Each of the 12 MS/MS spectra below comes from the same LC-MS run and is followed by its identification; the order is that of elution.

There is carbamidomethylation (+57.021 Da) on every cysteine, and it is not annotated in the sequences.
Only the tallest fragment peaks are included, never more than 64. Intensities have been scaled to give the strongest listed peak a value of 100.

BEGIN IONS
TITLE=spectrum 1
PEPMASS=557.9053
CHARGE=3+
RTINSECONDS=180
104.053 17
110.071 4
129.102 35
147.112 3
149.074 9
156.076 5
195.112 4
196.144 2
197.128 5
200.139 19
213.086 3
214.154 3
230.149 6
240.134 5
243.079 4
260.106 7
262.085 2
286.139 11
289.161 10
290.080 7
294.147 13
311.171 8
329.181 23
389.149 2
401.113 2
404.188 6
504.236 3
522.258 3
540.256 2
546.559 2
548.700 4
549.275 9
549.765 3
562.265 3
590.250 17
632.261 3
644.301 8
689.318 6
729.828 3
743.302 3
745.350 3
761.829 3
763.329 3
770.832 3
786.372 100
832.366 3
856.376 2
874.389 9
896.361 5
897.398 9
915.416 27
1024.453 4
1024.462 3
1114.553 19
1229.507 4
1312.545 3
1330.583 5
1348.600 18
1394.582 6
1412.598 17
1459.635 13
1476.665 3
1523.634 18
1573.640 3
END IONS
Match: MQCEVKDEKDDM(+15.99)K, probability 0.99
Modified residues: oxidation on M12; Monoisotopic mass: 1670.6950 Da; Mass error: -0.6 ppm; Explained intensity: 31%; Precursor neutral mass: 1670.694 Da
Peaks accounted for: {"104.053": "M immonium", "129.102": "y_1-18", "147.112": "y_1", "230.149": "y_2-64", "243.079": "b_2-17", "260.106": "b_2", "294.147": "y_2", "562.265": "y_9^2+", "632.261": "b_10^2+", "761.829": "y_12-18^2+", "763.329": "y_6-18", "770.832": "y_12^2+", "832.366": "y_7-64", "896.361": "y_7", "1024.462": "y_8", "1348.600": "y_11-64", "1394.582": "y_11-18", "1412.598": "y_11", "1476.665": "y_12-64", "1523.634": "y_12-17"}

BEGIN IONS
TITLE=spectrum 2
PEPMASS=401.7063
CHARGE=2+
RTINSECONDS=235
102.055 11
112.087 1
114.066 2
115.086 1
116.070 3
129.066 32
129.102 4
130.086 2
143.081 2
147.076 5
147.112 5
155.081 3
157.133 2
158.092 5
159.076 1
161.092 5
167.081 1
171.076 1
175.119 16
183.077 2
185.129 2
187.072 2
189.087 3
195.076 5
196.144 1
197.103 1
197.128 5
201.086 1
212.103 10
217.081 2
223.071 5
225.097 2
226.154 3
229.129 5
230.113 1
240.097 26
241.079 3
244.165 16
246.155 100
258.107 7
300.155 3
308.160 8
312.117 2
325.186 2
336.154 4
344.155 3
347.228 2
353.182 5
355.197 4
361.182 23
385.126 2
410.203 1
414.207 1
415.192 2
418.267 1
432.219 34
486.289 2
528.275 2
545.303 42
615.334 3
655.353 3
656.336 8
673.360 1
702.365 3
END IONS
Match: EQLADAR, probability 0.99
Modified residues: none; Monoisotopic mass: 801.3981 Da; Mass error: -0.0 ppm; Explained intensity: 67%; Precursor neutral mass: 801.398 Da
Peaks accounted for: {"102.055": "a_1", "112.087": "R-17 immonium", "157.133": "int(LA-28)", "158.092": "y_1-17", "159.076": "int(AD-28)", "175.119": "y_1", "185.129": "int(LA)", "187.072": "int(AD)", "229.129": "y_2-17", "230.113": "a_2", "240.097": "b_2-18", "241.079": "b_2-17", "246.155": "y_2", "258.107": "b_2", "300.155": "int(LAD)", "344.155": "y_3-17", "353.182": "b_3-18", "361.182": "y_3", "414.207": "y_4-18", "415.192": "y_4-17", "432.219": "y_4", "528.275": "y_5-17", "545.303": "y_5", "655.353": "y_6-18", "656.336": "y_6-17", "673.360": "y_6"}

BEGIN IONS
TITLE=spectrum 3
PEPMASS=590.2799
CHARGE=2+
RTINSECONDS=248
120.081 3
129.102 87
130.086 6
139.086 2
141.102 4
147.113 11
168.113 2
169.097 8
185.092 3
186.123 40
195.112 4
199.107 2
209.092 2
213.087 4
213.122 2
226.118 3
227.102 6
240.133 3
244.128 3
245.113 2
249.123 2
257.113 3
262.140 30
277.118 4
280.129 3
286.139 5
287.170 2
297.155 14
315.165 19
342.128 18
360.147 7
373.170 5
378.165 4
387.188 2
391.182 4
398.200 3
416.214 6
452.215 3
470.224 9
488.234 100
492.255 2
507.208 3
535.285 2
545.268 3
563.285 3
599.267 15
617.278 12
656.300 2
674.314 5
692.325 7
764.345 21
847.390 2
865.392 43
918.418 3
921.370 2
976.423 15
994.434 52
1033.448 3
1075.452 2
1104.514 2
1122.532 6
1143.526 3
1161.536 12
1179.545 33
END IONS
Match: GKETFEPEDK, probability 0.99
Modified residues: none; Monoisotopic mass: 1178.5455 Da; Mass error: -0.2 ppm; Explained intensity: 90%; Precursor neutral mass: 1178.545 Da
Peaks accounted for: {"120.081": "F immonium", "129.102": "y_1-18", "130.086": "y_1-17", "147.113": "y_1", "168.113": "b_2-18", "169.097": "b_2-17", "186.123": "b_2", "199.107": "int(EP-28)", "209.092": "int(EP-18)", "227.102": "int(EP)", "244.128": "y_2-18", "245.113": "y_2-17", "249.123": "int(TF)", "262.140": "y_2", "277.118": "int(FE)", "287.170": "a_3", "297.155": "b_3-18", "315.165": "b_3", "342.128": "int(PED)", "373.170": "y_3-18", "378.165": "int(ETF)", "391.182": "y_3", "398.200": "b_4-18", "416.214": "b_4", "470.224": "y_4-18", "488.234": "y_4", "507.208": "int(ETFE)", "535.285": "a_5", "545.268": "b_5-18", "563.285": "b_5", "599.267": "y_5-18", "617.278": "y_5", "674.314": "b_6-18", "692.325": "b_6", "764.345": "y_6", "847.390": "y_7-18", "865.392": "y_7", "918.418": "b_8", "976.423": "y_8-18", "994.434": "y_8", "1033.448": "b_9", "1104.514": "y_9-18", "1122.532": "y_9", "1179.545": "precursor"}

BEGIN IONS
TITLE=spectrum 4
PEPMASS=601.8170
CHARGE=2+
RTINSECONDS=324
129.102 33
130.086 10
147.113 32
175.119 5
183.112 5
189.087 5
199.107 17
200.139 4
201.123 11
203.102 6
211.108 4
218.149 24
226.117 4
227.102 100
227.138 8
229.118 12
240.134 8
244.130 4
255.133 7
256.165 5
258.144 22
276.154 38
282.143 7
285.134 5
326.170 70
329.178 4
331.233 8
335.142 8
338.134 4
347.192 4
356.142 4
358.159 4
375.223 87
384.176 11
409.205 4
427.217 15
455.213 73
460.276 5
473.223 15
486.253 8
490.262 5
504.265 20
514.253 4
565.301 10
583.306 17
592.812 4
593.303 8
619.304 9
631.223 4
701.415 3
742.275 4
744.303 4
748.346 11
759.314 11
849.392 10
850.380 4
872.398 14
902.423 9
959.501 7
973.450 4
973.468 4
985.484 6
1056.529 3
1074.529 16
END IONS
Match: KDEEEQILAK, probability 0.99
Modified residues: none; Monoisotopic mass: 1201.6190 Da; Mass error: +0.3 ppm; Explained intensity: 34%; Precursor neutral mass: 1201.619 Da
Peaks accounted for: {"129.102": "y_1-18", "130.086": "y_1-17", "147.113": "y_1", "200.139": "y_2-18", "201.123": "y_2-17", "218.149": "y_2", "226.117": "b_2-18", "227.102": "b_2-17", "244.130": "b_2", "331.233": "y_3", "356.142": "b_3-17", "592.812": "precursor-18^2+", "593.303": "precursor-17^2+", "701.415": "y_6", "759.314": "b_6", "872.398": "b_7", "959.501": "y_8", "985.484": "b_8", "1074.529": "y_9"}

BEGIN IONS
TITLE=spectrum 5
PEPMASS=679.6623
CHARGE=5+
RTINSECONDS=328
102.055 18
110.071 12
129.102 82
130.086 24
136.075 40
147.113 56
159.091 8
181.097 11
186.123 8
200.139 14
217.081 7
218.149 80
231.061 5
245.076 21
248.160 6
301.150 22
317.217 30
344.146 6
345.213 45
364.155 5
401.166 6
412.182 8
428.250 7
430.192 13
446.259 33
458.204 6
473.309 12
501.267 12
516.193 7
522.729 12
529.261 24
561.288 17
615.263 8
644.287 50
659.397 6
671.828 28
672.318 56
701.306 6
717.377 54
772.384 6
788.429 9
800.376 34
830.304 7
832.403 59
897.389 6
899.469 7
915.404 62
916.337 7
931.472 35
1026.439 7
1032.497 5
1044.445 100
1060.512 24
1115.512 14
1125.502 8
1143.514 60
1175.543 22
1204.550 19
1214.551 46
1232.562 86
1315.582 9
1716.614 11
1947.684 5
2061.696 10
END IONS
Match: YCSEHSVNEHEDGDGDDDEGDDEEWKPTK, probability 0.90
Modified residues: only the fixed ones; Monoisotopic mass: 3393.2760 Da; Mass error: -0.3 ppm; Explained intensity: 25%; Precursor neutral mass: 3393.275 Da
Peaks accounted for: {"102.055": "E immonium", "110.071": "H immonium", "129.102": "y_1-18", "130.086": "y_1-17", "136.075": "Y immonium", "147.113": "y_1", "159.091": "W immonium", "248.160": "y_2", "345.213": "y_3", "473.309": "y_4", "788.429": "y_6", "830.304": "b_14^2+", "899.469": "y_7-18", "916.337": "b_16^2+", "1032.497": "y_8", "1204.550": "y_10", "1315.582": "y_11-18", "1716.614": "b_15", "2061.696": "b_18"}

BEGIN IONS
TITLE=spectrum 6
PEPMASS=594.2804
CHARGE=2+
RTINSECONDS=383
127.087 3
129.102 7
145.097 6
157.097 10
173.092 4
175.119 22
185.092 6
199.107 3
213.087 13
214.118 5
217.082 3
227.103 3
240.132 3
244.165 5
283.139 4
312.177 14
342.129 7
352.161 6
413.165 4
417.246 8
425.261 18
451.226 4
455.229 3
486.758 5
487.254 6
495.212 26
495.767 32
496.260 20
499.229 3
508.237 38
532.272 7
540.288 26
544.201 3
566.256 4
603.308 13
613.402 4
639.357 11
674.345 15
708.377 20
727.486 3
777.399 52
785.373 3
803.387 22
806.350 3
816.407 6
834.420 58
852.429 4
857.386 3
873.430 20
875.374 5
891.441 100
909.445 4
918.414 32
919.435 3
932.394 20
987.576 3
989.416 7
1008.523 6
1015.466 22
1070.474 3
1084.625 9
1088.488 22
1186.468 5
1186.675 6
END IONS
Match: ATPDEAADLER, probability 0.99
Modified residues: none; Monoisotopic mass: 1186.5466 Da; Mass error: -0.3 ppm; Explained intensity: 25%; Precursor neutral mass: 1186.546 Da
Peaks accounted for: {"145.097": "a_2", "173.092": "b_2", "175.119": "y_1", "342.129": "int(PDE)", "413.165": "int(PDEA)", "417.246": "y_3", "499.229": "y_9-18^2+", "508.237": "y_9^2+", "532.272": "y_4", "603.308": "y_5", "674.345": "y_6", "785.373": "y_7-18", "803.387": "y_7", "918.414": "y_8", "1015.466": "y_9"}

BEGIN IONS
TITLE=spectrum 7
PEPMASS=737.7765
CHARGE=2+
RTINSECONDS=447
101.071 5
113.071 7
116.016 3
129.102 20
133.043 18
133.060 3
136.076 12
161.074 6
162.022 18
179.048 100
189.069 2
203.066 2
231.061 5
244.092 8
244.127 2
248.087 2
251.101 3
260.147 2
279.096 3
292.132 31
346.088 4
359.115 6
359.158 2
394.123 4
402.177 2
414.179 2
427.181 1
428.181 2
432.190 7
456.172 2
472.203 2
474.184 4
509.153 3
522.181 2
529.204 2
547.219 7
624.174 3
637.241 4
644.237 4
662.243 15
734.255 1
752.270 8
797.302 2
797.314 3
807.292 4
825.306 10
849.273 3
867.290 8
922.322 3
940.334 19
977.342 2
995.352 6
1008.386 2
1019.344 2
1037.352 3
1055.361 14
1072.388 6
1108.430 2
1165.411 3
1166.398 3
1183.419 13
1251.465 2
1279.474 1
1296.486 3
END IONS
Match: GMKDDDYDDQLC, probability 0.99
Modified residues: only the fixed ones; Monoisotopic mass: 1473.5388 Da; Mass error: -0.2 ppm; Explained intensity: 74%; Precursor neutral mass: 1473.538 Da
Peaks accounted for: {"101.071": "Q immonium", "133.043": "C(cam) immonium", "136.076": "Y immonium", "161.074": "a_2", "179.048": "y_1", "189.069": "b_2", "203.066": "int(DD-28)", "231.061": "int(DD)", "244.092": "int(DQ)", "244.127": "int(KD)", "251.101": "int(DY-28)", "279.096": "int(DY)", "292.132": "y_2", "346.088": "int(DDD)", "359.158": "int(KDD)", "394.123": "int(DDY)", "402.177": "y_3-18", "414.179": "b_4-18", "432.190": "b_4", "472.203": "int(DDQL)", "474.184": "int(KDDD)", "509.153": "int(DDDY)", "522.181": "int(YDDQ)", "529.204": "b_5-18", "547.219": "b_5", "644.237": "b_6-18", "662.243": "b_6", "797.314": "a_7", "807.292": "b_7-18", "825.306": "b_7", "922.322": "b_8-18", "940.334": "b_8", "1037.352": "b_9-18", "1055.361": "b_9", "1165.411": "b_10-18", "1166.398": "b_10-17", "1183.419": "b_10", "1279.474": "b_11-17"}

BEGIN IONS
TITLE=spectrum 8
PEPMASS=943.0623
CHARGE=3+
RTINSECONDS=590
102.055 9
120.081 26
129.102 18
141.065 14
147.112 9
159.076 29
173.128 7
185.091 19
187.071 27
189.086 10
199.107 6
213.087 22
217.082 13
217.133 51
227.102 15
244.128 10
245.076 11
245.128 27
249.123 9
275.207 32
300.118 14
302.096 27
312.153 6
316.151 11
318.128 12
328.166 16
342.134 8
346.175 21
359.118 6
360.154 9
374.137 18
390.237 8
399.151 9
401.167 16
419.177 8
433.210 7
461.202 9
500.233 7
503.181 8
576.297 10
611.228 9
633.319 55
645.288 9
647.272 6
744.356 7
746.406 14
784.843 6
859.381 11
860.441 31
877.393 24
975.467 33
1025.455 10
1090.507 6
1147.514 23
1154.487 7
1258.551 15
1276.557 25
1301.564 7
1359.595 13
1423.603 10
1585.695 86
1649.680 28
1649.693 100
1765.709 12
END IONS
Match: GEDPFTSETVDPEM(+15.99)EGDDNLGGEDKK, probability 0.99
Modified residues: oxidation on M14; Monoisotopic mass: 2826.1662 Da; Mass error: -0.4 ppm; Explained intensity: 84%; Precursor neutral mass: 2826.165 Da
Peaks accounted for: {"102.055": "E immonium", "120.081": "F immonium", "129.102": "y_1-18", "147.112": "y_1", "159.076": "a_2", "185.091": "int(DP-28)", "187.071": "b_2", "189.086": "int(TS)", "199.107": "int(PE-28)", "213.087": "int(DP)", "217.082": "int(SE)", "217.133": "int(PF-28)", "227.102": "int(PE)", "244.128": "int(DK)", "245.076": "int(ED)", "245.128": "int(PF)", "249.123": "int(FT)", "275.207": "y_2", "300.118": "int(TSE-18)", "302.096": "b_3", "312.153": "int(VDP)", "316.151": "int(TVD)", "318.128": "int(TSE)", "328.166": "int(PFT-18)", "346.175": "int(PFT)", "359.118": "int(GGED)", "360.154": "int(DPF)", "374.137": "int(PEM(+15.99))", "390.237": "y_3", "399.151": "b_4", "419.177": "int(TSET)", "433.210": "int(PFTS)", "461.202": "int(DPFT)", "503.181": "int(PEM(+15.99)E)", "576.297": "y_5", "633.319": "y_6", "647.272": "b_6", "746.406": "y_7", "860.441": "y_8", "975.467": "y_9", "1090.507": "y_10", "1147.514": "y_11", "1258.551": "y_12-18", "1276.557": "y_12", "1359.595": "y_13-64", "1423.603": "y_13", "1585.695": "y_15-64", "1649.693": "y_15"}

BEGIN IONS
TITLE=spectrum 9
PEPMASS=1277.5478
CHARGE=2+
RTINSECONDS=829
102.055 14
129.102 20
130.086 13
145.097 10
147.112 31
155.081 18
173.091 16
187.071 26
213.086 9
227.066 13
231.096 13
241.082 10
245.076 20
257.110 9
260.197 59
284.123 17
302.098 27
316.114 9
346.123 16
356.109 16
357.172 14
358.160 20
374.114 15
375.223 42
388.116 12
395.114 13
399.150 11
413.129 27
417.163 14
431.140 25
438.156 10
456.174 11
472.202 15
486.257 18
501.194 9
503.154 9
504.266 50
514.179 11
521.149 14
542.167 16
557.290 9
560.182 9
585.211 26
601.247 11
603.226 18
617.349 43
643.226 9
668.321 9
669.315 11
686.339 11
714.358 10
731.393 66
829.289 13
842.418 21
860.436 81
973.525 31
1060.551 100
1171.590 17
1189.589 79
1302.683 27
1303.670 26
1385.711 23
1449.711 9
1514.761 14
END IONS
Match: ATEDGEEDEEM(+15.99)IESIENLEDLK, probability 0.99
Modified residues: oxidation on M11; Monoisotopic mass: 2553.0800 Da; Mass error: +0.4 ppm; Explained intensity: 79%; Precursor neutral mass: 2553.081 Da
Peaks accounted for: {"102.055": "E immonium", "129.102": "y_1-18", "130.086": "y_1-17", "145.097": "a_2", "147.112": "y_1", "155.081": "b_2-18", "173.091": "b_2", "187.071": "int(GE)", "213.086": "int(TE-18)", "227.066": "int(ED-18)", "231.096": "int(TE)", "245.076": "int(ED)", "260.197": "y_2", "284.123": "b_3-18", "302.098": "int(EDG)", "316.114": "int(GEE)", "346.123": "int(TED)", "358.160": "int(LED)", "375.223": "y_3", "399.150": "b_4-18", "417.163": "b_4", "431.140": "int(EDGE)", "456.174": "b_5-18", "472.202": "int(NLED)", "486.257": "y_4-18", "504.266": "y_4", "585.211": "b_6-18", "603.226": "b_6", "617.349": "y_5", "731.393": "y_6", "829.289": "b_8-18", "842.418": "y_7-18", "860.436": "y_7", "973.525": "y_8", "1060.551": "y_9", "1171.590": "y_10-18", "1189.589": "y_10", "1302.683": "y_11", "1385.711": "y_12-64", "1449.711": "y_12", "1514.761": "y_13-64"}

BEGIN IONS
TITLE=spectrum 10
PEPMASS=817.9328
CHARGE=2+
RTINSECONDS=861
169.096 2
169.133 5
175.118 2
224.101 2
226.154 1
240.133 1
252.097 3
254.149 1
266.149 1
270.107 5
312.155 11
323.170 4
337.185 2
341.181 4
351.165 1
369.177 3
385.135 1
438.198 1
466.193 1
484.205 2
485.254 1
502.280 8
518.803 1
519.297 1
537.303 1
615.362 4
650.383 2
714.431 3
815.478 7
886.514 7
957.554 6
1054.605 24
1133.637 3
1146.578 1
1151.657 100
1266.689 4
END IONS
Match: DGPVDPPAATVLPMVR, probability 0.99
Modified residues: none; Monoisotopic mass: 1633.8498 Da; Mass error: +0.8 ppm; Explained intensity: 92%; Precursor neutral mass: 1633.851 Da
Peaks accounted for: {"169.096": "int(PA)", "175.118": "y_1", "240.133": "int(PAA)", "252.097": "b_3-18", "254.149": "int(GPV)", "266.149": "int(PPA)", "270.107": "b_3", "312.155": "int(PVD)", "337.185": "int(PPAA)", "341.181": "a_4", "351.165": "b_4-18", "369.177": "b_4", "466.193": "b_5-18", "484.205": "b_5", "485.254": "y_4-17", "502.280": "y_4", "518.803": "y_10-18^2+", "519.297": "y_10-17^2+", "537.303": "int(PPAATV)", "615.362": "y_5", "714.431": "y_6", "815.478": "y_7", "886.514": "y_8", "957.554": "y_9", "1054.605": "y_10", "1133.637": "y_11-18", "1151.657": "y_11", "1266.689": "y_12"}

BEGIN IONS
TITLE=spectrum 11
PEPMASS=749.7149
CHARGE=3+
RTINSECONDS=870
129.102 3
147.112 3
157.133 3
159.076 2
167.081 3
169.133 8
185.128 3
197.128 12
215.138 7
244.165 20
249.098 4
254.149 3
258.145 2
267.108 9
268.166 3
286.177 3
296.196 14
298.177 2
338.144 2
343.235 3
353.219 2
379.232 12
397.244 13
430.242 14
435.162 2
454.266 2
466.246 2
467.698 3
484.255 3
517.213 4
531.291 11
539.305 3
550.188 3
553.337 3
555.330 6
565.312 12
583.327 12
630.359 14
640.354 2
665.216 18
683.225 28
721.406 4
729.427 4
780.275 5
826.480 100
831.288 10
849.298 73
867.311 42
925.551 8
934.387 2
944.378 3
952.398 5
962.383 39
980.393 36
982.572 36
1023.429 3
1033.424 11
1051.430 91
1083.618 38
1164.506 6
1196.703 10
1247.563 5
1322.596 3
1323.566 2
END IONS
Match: EHADDDPSLAITGVPVVTWPK, probability 0.99
Modified residues: none; Monoisotopic mass: 2246.1219 Da; Mass error: +0.4 ppm; Explained intensity: 89%; Precursor neutral mass: 2246.123 Da
Peaks accounted for: {"129.102": "y_1-18", "147.112": "y_1", "157.133": "int(LA-28)", "159.076": "int(TG)", "169.133": "int(VP-28)", "185.128": "int(LA)", "197.128": "int(VP)", "215.138": "int(IT)", "244.165": "y_2", "249.098": "b_2-18", "254.149": "int(GVP)", "258.145": "int(TGV)", "267.108": "b_2", "268.166": "int(AIT-18)", "286.177": "int(AIT)", "296.196": "int(VPV)", "298.177": "int(PSL)", "338.144": "b_3", "353.219": "int(GVPV)", "397.244": "int(PVVT)", "430.242": "y_3", "435.162": "b_4-18", "484.255": "int(VTWP)", "517.213": "b_10-18^2+", "531.291": "y_4", "550.188": "b_5-18", "630.359": "y_5", "665.216": "b_6-18", "683.225": "b_6", "729.427": "y_6", "780.275": "b_7", "826.480": "y_7", "849.298": "b_8-18", "867.311": "b_8", "925.551": "y_8", "952.398": "a_9", "962.383": "b_9-18", "980.393": "b_9", "982.572": "y_9", "1023.429": "a_10", "1033.424": "b_10-18", "1051.430": "b_10", "1083.618": "y_10", "1164.506": "b_11", "1196.703": "y_11"}

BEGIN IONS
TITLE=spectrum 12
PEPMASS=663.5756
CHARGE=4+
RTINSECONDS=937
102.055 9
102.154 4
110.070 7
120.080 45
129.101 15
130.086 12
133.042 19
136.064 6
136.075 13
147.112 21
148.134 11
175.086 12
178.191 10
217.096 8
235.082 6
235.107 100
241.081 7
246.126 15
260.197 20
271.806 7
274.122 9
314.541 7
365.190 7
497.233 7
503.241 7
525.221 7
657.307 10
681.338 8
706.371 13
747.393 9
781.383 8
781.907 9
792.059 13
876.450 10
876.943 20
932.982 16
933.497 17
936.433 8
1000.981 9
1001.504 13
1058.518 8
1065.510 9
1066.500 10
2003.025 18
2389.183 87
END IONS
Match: DFCLNHLEEARPLVEFYEEIK, probability 0.90
Modified residues: only the fixed ones; Monoisotopic mass: 2650.2737 Da; Mass error: -0.2 ppm; Explained intensity: 66%; Precursor neutral mass: 2650.273 Da
Peaks accounted for: {"102.055": "E immonium", "110.070": "H immonium", "120.080": "F immonium", "129.101": "y_1-18", "130.086": "y_1-17", "133.042": "C(cam) immonium", "136.075": "Y immonium", "147.112": "y_1", "235.107": "a_2", "246.126": "int(CL-28)", "260.197": "y_2", "274.122": "int(CL)", "365.190": "int(LNH)", "525.221": "int(CLNH)", "681.338": "y_5", "747.393": "y_12^2+", "876.450": "y_14^2+", "932.982": "y_15^2+", "1001.504": "y_16^2+", "1058.518": "y_17^2+", "2389.183": "y_19"}

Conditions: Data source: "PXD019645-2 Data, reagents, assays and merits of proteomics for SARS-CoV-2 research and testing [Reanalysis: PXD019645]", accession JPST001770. The digest was prepared with trypsin. The spectra were recorded on Orbitrap Fusion Lumos.